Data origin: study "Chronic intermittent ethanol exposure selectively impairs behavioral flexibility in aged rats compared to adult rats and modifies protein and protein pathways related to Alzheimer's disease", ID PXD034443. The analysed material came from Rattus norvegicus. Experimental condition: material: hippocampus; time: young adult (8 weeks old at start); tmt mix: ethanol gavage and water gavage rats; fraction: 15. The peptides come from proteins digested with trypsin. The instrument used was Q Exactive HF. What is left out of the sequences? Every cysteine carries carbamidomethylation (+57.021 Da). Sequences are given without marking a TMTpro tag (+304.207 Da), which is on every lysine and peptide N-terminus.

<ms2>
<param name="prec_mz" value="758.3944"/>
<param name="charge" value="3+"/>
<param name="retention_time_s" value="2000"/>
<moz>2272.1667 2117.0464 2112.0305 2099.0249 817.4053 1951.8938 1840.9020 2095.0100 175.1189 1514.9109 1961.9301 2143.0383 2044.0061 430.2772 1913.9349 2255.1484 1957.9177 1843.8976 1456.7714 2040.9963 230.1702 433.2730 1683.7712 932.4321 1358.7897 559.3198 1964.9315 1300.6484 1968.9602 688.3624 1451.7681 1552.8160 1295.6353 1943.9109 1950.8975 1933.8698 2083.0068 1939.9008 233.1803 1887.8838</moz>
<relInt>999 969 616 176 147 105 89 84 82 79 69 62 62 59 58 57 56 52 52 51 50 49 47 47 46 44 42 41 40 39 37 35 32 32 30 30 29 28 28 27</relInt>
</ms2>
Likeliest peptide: QCQTSKDEEEALAR (confidence 99%)
Modified residues: only the fixed ones
Molecular formula: C81[13C]14H159N23[15N]4O34S
Backbone bonds with an ion: 9 of 13
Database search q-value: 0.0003
Source protein: CWF19-like protein 1 (Cwf19l1, A6JHE9)
Location: 509-522
Species: Rattus norvegicus
Residues whose order the peaks leave open: C2-Q3, S5-K6, A11-A13
Peaks accounted for: {"y1": 175.1189, "y4": 430.2772, "y5": 559.3198, "y6": 688.3624, "y7": 817.4053, "y8": 932.4321, "y10": 1451.7681, "y11": 1552.8160, "y13": 1840.9020, "b1": 433.2730, "b7": 1456.7714, "b10": 1843.8976}